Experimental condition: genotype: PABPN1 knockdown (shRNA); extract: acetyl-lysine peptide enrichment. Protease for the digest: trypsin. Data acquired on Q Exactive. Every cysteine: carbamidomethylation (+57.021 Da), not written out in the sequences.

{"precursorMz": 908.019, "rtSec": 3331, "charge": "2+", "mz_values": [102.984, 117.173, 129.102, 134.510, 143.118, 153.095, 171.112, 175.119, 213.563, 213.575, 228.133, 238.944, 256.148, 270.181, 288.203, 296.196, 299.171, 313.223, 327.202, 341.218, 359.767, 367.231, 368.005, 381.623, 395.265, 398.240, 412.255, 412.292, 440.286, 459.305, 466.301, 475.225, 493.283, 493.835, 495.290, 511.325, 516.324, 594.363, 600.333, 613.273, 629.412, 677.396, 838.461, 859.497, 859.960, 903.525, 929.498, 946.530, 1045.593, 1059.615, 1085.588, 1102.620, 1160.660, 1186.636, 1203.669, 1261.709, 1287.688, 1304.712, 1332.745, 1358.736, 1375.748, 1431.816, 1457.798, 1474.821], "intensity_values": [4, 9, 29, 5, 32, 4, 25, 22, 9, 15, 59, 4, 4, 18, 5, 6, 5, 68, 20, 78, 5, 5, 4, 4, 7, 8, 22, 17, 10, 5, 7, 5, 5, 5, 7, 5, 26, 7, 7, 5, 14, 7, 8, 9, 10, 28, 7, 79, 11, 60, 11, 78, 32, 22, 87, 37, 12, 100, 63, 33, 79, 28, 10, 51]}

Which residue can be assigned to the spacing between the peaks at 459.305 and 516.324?
The residue mass of glycine (G) is 57.021, which matches the gap of 57.019.

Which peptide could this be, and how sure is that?
#1 AVGIVATTGVSTEIGK[Carbamyl]IR [0.90]

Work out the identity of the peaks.
y12 at 1304.712 | y11 at 1203.669 | y8 at 946.530 | y13 at 1375.748 | y10 at 1102.620 | b4 at 341.218 | a4 at 313.223 | b3 at 228.133 | y14 at 1474.821 | y13-NH3 at 1358.736 | a2 at 143.118 | y4 at 516.324 | b2 at 171.112 | b13 at 1186.636 | y1 at 175.119 | int(VGI) at 270.181 | a5 at 412.292 | y5 at 629.412 | y12-NH3 at 1287.688 | y9 at 1045.593 | y10-NH3 at 1085.588 | y14-NH3 at 1457.798 | b5 at 440.286 | y7 at 859.497 | y8-NH3 at 929.498 | b7-H2O at 594.363 | b6 at 511.325 | y3 at 459.305 | y2 at 288.203

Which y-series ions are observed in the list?
y1, y2, y3, y4, y5, y7, y8, y9, y10, y11, y12, y13 and y14.

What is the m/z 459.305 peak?
The ion at m/z 459.305 is y3, corresponding to the last 3 residues (KIR), charge 1+.

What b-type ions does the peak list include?
b2, b3, b4, b5, b6 and b13.